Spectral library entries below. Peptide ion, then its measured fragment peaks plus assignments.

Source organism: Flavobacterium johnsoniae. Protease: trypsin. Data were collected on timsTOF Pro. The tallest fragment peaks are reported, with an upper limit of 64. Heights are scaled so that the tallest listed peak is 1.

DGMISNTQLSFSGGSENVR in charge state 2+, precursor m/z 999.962
285.121; 0.051
304.089; 0.045
331.115; 0.054
417.179; 0.042 "b4"
469.194; 0.043
486.206; 0.068 "b5-H2O"
487.154; 0.054
487.199; 0.063
504.216; 0.097 "b5"
517.268; 0.039 "y4"
517.285; 0.073
583.249; 0.038
590.249; 0.045
604.293; 0.053
605.300; 0.073
632.302; 0.050 "y12-NH3++"
661.313; 0.056
663.330; 0.051
669.265; 0.048
682.340; 0.089 "y13-H2O++"
683.299; 0.037
703.279; 0.097
718.348; 0.331 "y7"
731.352; 0.048
742.355; 0.051
773.393; 0.037
792.400; 0.058
805.385; 0.326 "y8"
816.355; 0.047
829.345; 0.100 "b8-H2O"
841.387; 0.045
848.359; 0.147
848.420; 0.042 "y16++"
879.910; 0.053
942.460; 0.052 "y18++"
943.413; 0.066 "b9-NH3"
948.991; 0.036
952.445; 0.117 "y9"
954.453; 0.088
960.446; 0.067 "b9"
960.459; 0.130
973.918; 0.056
977.465; 0.038
978.356; 0.043
981.980; 0.055
985.442; 0.052
991.316; 0.041
992.936; 0.099
995.508; 0.036
995.933; 0.041
1002.982; 0.042
1022.489; 0.046
1039.474; 0.179 "y10"
1041.524; 0.052
1047.465; 0.036 "b10"
1052.469; 0.072
1053.989; 0.042
1132.550; 0.039
1152.568; 0.089 "y11"
1176.556; 0.071 "b11-H2O"
1582.761; 0.111 "y15"
1980.912; 0.315
1998.924; 1.000 "precursor"
2002.895; 0.203
Assignment confidence: very high